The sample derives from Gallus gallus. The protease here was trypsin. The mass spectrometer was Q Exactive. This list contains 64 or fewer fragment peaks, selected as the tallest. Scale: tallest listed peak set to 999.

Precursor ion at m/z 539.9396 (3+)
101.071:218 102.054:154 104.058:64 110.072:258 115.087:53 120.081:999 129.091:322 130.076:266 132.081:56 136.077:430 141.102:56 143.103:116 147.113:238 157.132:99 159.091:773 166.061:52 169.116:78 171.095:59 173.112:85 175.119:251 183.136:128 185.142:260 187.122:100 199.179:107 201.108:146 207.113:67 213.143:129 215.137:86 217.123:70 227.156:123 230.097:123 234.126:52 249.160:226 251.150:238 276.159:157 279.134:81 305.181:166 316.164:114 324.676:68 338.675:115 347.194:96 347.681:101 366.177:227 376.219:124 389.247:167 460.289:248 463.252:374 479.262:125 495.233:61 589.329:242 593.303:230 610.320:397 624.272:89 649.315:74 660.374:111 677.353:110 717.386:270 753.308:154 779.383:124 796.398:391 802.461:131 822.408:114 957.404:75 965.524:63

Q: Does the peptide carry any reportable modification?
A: No.

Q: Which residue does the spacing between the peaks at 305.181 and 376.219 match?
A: The match is alanine (A): gap 71.038, residue mass 71.037.

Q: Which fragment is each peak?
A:
- y1, 147.113
- y3, 305.181
- y4, 376.219
- y5, 463.252
- y6, 610.320
- y7, 796.398
- b2, 251.150
- b3, 366.177
- b4, 479.262
- b5, 593.303
- b6^2+, 347.681
- b7, 822.408
- b6-H2O^2+, 338.675
- imm. Q, 101.071
- imm. H, 110.072
- imm. F, 120.081
- imm. W, 159.091

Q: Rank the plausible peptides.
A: LHDLNTQWFSAGTK (prob. 0.99)

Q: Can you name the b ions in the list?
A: b2, b3, b4, b5, b6 and b7.

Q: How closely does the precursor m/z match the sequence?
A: +1.4 ppm, based on a calculated m/z of 539.9388.

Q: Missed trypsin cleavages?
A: Zero missed sites.